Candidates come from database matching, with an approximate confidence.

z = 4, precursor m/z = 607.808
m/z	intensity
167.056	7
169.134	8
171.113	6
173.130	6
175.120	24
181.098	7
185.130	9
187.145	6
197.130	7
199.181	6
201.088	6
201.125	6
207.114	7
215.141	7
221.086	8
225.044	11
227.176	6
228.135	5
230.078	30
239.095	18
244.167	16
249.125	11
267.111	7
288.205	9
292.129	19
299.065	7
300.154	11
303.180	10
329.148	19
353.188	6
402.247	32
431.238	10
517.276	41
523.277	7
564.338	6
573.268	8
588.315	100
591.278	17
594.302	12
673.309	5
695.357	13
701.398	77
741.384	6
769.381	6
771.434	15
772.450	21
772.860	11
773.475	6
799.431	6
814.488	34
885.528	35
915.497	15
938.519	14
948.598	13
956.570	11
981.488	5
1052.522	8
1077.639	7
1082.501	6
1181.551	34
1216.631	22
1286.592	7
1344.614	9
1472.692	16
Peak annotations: 175.120 -> y1 +R; 303.180 -> y3 +AG; 402.247 -> y4 +V; 517.276 -> y5 +D; 588.315 -> y6 +A; 701.398 -> y7 +L; 814.488 -> y8 +I; 885.528 -> y9 +A; 956.570 -> y10 +A; 1052.522 -> b10; 1181.551 -> b11 +E; 591.278 -> b11 2+; 1344.614 -> b12 +Y; 1472.692 -> b13 +Q; 171.113 -> int. VA; 185.130 -> int. AI; 199.181 -> int. IL-CO; 201.088 -> int. AE; 227.176 -> int. IL; 228.135 -> int. VAG; 292.129 -> int. YQ
Proposed sequence: VSTEEVHQAAEYQAAILADVAGR - 99%
PTMs: none | Molecular formula: C104H166N30O37 | Bonds covered: 12 of 22 | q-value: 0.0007 | From protein: Putative 4-hydroxy-4-methyl-2-oxoglutarate aldolase (HWQ14_06315, A0A7H8UD24) | Residues: 16-38 | Species: Enterobacter cloacae

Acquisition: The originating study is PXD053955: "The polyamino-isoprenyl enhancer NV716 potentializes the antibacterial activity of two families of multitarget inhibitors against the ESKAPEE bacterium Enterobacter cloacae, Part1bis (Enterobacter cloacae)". Species sampled: Enterobacter cloacae. Recorded for this sample: strain: ATCC 23355; material: cell lysate; extract: streptavidin enrichment of click-labelled proteins. Protease: trypsin. Recorded on Q Exactive Plus. Fragment peaks have been charge-reduced to 1+ wherever their charge could be determined.